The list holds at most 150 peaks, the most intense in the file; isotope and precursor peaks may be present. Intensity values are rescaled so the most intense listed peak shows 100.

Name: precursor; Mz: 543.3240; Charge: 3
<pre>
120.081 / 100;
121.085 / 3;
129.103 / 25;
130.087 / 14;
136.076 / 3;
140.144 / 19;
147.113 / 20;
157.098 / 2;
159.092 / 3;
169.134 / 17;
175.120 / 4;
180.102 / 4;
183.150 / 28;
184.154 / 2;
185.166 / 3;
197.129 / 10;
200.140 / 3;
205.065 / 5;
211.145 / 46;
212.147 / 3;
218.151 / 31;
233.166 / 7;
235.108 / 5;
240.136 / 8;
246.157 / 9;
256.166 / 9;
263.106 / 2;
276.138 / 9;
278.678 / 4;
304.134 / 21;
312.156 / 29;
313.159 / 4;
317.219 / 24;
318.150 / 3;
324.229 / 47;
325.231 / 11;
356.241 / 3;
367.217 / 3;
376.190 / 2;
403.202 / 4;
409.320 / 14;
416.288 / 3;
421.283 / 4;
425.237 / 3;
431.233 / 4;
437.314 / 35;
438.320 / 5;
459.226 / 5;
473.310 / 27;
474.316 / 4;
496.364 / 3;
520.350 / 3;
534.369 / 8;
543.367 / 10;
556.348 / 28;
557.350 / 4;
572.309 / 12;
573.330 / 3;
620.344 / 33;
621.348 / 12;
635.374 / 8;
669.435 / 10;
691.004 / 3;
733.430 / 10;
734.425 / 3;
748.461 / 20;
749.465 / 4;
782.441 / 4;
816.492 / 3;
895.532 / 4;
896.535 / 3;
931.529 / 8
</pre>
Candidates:
  LPLLPVDFLM[+15.9949]GVVAK (confidence 99%)
Mods: oxidation on M10 | Calculated monoisotopic mass: 1626.9419 Da | Error: +5.1 ppm | Intensity explained: 87% | Backbone bonds with an ion: 12 of 14 | Species: Homo sapiens | Precursor neutral mass: 1626.950 Da | Residues whose order the peaks leave open: L1-P2, V6-D7
Interpreted peaks:
| m/z | ion |
|---|---|
| 120.081 | imm. F |
| 324.229 | b3 |
| 211.145 | b2 |
| 437.314 | b4 |
| 620.344 | y6 |
| 218.151 | y2 |
| 312.156 | PVD internal |
| 556.348 | y6-CH4SO |
| 183.150 | a2 |
| 473.310 | y5 |
| 129.103 | y1-H2O |
| 317.219 | y3 |
| 304.134 | M[+15.9949]GV internal |
| 748.461 | b7 |
| 147.113 | y1 |
| 169.134 | PV-CO internal |
| 409.320 | a4 |
| 130.087 | y1-NH3 |
| 572.309 | PVDFL internal |
| 621.348 | y6+i |
| 325.231 | b3+i |
| 669.435 | y7-CH4SO |
| 733.430 | y7 |
| 197.129 | PV internal |
| 256.166 | GVV internal |
| 635.374 | PLLPVD internal |
| 931.529 | y9-CH4SO |
| 534.369 | b5 |
| 438.320 | b4+i |
| 205.065 | M[+15.9949]G internal |
| 459.226 | PVDF internal |
| 235.108 | DF-CO internal |
| 557.350 | y6-CH4SO+i |
| 313.159 | PVD internal+i |
| 474.316 | y5+i |
| 749.465 | b7+i |
| 895.532 | b8 |
| 403.202 | M[+15.9949]GVV internal |
| 421.283 | PLLP internal |
| 121.085 | imm. F+i |
| 200.140 | y2-H2O |
| 896.535 | b8+i |
| 318.150 | LM[+15.9949]G internal |
| 212.147 | b2+i |
| 416.288 | y4 |
| 520.350 | PLLPV internal |
| 367.217 | y7^2 |
| 157.098 | GV internal |
| 263.106 | DF internal |
| 376.190 | DFL internal |
| 184.154 | a2+i |

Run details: Organism(s): Homo sapiens. Sample conditions: strain: HEK293T; material: cells; genotype: Flag-YAP with HA-TAK1 overexpression; extract: anti-Flag immunoprecipitate (YAP). For digestion, trypsin was used. MS instrument: LTQ Orbitrap Elite | fragmentation: HCD.